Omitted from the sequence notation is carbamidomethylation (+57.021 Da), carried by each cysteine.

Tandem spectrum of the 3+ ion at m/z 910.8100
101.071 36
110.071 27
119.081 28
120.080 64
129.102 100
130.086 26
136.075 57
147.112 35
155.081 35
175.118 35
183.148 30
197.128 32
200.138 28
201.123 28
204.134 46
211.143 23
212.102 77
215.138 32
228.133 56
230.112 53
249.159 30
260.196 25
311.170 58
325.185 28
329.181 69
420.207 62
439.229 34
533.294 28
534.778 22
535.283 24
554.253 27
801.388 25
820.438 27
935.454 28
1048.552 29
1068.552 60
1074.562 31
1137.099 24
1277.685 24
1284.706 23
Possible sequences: {"GGITQPNINDSLEITKLDSSIISEGK with an M+1 precursor": "80%", "GGITQPNIN[+0.9840]DSLEITKLDSSIISEGK": "5%", "GGITQPN[+0.9840]INDSLEITKLDSSIISEGK": "5%"}
Observed mass: 2729.408 Da (M+1 peak)
Interpreted peaks for the first candidate: 101.071 is imm(Q), 129.102 is y1-H2O+, 130.086 is y1-NH3+, 147.112 is y1+, 200.138 is a3+, 204.134 is y2+, 228.133 is b3+, 311.170 is b4-H2O+, 325.185 is int. PNI, 329.181 is b4+, 420.207 is y4+, 439.229 is b5-H2O+, 533.294 is y5+, 554.253 is int. PNIND, 820.438 is y8+, 935.454 is y9+, 1048.552 is y10+, 1137.099 is y21++, 1277.685 is y12+

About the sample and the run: Derived from Homo sapiens. Experimental condition: material: peripheral blood mononuclear cells; treatment: inflammatory stimulation plus dexamethasone; extract: nuclear proteins; method: Q Exactive LC-MS/MS. Protein digestion was performed with trypsin. Fragmentation was done with HCD.